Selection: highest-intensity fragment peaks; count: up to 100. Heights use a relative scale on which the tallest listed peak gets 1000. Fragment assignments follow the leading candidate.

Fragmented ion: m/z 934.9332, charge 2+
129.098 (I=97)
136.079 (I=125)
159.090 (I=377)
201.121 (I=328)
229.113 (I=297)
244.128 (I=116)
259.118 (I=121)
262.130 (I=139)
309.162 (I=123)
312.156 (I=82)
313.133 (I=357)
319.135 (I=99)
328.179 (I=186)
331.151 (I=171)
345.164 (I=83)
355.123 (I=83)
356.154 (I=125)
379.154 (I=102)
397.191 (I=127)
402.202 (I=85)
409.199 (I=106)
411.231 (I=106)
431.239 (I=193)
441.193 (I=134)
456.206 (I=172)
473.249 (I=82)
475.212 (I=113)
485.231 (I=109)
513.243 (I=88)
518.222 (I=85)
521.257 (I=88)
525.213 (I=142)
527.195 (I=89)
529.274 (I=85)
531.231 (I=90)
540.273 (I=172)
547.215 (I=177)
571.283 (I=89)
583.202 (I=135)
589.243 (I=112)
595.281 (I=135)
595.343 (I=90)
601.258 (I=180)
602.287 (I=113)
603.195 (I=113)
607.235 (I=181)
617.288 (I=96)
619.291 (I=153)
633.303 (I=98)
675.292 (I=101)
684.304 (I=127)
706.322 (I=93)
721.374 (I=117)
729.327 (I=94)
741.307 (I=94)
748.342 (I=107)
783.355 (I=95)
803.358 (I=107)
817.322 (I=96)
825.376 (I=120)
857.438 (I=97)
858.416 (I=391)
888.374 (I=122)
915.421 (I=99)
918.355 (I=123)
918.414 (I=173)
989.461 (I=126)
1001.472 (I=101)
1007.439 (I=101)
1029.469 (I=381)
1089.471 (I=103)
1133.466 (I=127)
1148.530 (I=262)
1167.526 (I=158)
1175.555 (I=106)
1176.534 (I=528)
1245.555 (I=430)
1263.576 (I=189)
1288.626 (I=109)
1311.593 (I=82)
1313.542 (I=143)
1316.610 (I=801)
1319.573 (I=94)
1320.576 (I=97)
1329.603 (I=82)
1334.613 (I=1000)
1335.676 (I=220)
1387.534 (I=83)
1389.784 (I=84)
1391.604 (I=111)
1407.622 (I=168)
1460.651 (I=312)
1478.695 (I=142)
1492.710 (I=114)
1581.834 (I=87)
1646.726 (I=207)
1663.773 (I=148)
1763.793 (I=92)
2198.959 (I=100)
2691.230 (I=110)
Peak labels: {"1334.613": "b12", "1316.610": "b12-H2O", "1176.534": "b10", "1245.555": "b11-H2O", "858.416": "b7", "1029.469": "b9", "159.090": "W immonium", "201.121": "a2", "229.113": "b2", "1148.530": "y11", "1646.726": "b15-H2O", "1263.576": "b11", "328.179": "b3", "456.206": "internal-HGNF", "540.273": "b5-H2O", "331.151": "y4-H2O", "262.130": "y3", "244.128": "y3-H2O", "411.231": "b4-H2O", "675.292": "y7-H2O", "1001.472": "a9", "915.421": "b8", "1763.793": "b16", "1311.593": "y12"}
Interpretation: DLVTEYHGNFSAWSGVS
Reliability: 99%
Formula: C84H117N21O28
Share of listed intensity explained: 42%
Cleavages seen: 12 of 16
Precursor neutral mass: 1867.852 Da
Order not shown by the fragments: D1-L2, T4-E5, W13-S14, G15-V16

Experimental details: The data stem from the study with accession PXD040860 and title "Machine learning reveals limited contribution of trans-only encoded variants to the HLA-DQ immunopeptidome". The sample under study is from Homo sapiens. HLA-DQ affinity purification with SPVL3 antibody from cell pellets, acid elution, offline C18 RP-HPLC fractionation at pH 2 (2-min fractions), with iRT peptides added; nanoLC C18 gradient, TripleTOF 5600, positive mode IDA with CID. Experimental condition: run type: fraction series; strain: IHW09075; material: HLA-homozygous B lymphoblastoid cells; medium: RPMI with 15% fetal bovine serum and sodium pyruvate; extract: HLA-DQ-bound peptides (SPVL3 antibody affinity eluate); fraction: RP-HPLC fraction 23. Sample preparation did not include digestion with a protease. Acquisition was done on TripleTOF 5600.